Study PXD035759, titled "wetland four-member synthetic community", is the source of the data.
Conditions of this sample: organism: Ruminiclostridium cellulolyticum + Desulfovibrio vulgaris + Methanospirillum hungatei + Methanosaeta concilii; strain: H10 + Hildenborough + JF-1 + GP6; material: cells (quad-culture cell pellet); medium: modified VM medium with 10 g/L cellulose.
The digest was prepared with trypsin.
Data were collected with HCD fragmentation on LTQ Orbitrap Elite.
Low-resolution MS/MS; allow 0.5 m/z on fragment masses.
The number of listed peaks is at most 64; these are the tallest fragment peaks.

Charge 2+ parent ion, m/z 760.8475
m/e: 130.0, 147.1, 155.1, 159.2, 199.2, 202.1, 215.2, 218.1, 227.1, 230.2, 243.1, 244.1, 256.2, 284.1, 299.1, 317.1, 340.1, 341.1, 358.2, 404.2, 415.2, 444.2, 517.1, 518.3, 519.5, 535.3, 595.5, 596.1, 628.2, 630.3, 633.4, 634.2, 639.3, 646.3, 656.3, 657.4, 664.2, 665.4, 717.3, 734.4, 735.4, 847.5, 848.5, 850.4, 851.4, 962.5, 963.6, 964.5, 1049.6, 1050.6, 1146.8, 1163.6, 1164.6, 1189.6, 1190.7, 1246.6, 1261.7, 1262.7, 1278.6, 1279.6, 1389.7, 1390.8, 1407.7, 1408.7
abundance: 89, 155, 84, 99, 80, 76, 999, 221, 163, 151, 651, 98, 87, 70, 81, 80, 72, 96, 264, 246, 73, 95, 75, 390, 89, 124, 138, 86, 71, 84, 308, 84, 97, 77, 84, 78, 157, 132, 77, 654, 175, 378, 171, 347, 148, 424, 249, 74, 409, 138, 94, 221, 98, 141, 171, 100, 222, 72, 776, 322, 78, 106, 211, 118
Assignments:
147.1  y1
159.2  imm(W)
215.2  a2
218.1  y2
243.1  b2
340.1  b3-H2O
358.2  b3
404.2  y3
415.2  y7-H2O++
444.2  a4
518.3  y4
519.5  y4 iso1
633.4  y5
634.2  y5 iso1
646.3  a6
656.3  b6-H2O
717.3  y6-NH3
734.4  y6
735.4  y6 iso1
847.5  y7
848.5  y7 iso1
962.5  y8
963.6  y8 iso1
1049.6  y9
1050.6  y9 iso1
1163.6  y10
1164.6  y10 iso1
1261.7  y11-NH3
1262.7  y11-NH3 iso1
1278.6  y11
1279.6  y11 iso1
1389.7  y12-H2O
1407.7  y12
1408.7  y12 iso1
Rank 1: IEDNSDLTDNWAK - 99%
Modified residues: none
Elemental formula: C64H97N17O26
Calculated mass: 1519.6791 Da
Mass error: +0.9 ppm
Explained intensity: 72%
From protein: Dipeptidylpeptidase IV N-terminal domain-containing protein (Ccel_2212, B8I4Q0)
Order not fixed by the main ion series: none